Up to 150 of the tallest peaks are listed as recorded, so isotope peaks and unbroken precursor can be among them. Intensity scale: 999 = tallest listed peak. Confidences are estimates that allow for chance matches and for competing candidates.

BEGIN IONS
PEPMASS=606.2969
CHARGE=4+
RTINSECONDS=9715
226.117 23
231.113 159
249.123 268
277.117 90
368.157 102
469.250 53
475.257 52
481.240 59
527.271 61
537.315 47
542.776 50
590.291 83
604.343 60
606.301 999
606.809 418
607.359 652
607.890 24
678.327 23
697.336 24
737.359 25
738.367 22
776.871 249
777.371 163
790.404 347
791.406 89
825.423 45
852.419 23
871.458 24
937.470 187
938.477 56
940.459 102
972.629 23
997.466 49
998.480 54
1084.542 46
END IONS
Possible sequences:
* EFITEHLPQNEFFGESVRDK - 90%
Modifications: none; Chemical formula: C109H160N28O35; Precursor error: -0.7 ppm; Matched intensity: 39%; Cleavages seen: 7 of 19; Protein match: Ferredoxin--NADP reductase (fpr-I, Q88MD5); Position in protein: 155-174; Species: Pseudomonas putida; Stretches of unproven order: E1-F2, T4-L7, P8-E11, G14-E15, S16-K20
Assignments:
226.12 → internal-PQ
249.12 → a(2)
277.12 → b(2)
368.16 → internal-TEH
481.24 → internal-ITEH
542.78 → y(9)²⁺
604.34 → y(5)
678.33 → y(17)³⁺
776.87 → y(13)²⁺
777.37 → y(13)²⁺ isotope
790.40 → y(7)
791.41 → y(7) isotope
852.42 → b(7)-H2O
937.47 → y(8)
938.48 → y(8) isotope
1084.54 → y(9)

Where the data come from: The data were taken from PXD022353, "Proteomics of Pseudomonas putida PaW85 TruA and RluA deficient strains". The origin of the sample is Pseudomonas putida KT2440. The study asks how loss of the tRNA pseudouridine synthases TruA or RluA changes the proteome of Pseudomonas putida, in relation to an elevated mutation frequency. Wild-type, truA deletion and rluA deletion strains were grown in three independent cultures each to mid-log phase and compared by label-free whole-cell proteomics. Sample details: strain: PaW85 (KT2440 isogenic); material: whole cells; genotype: rluA deletion; medium: M9 glucose + casamino acids; time: mid-log phase. The digesting enzyme was trypsin. Note that the instrument was LTQ Orbitrap XL.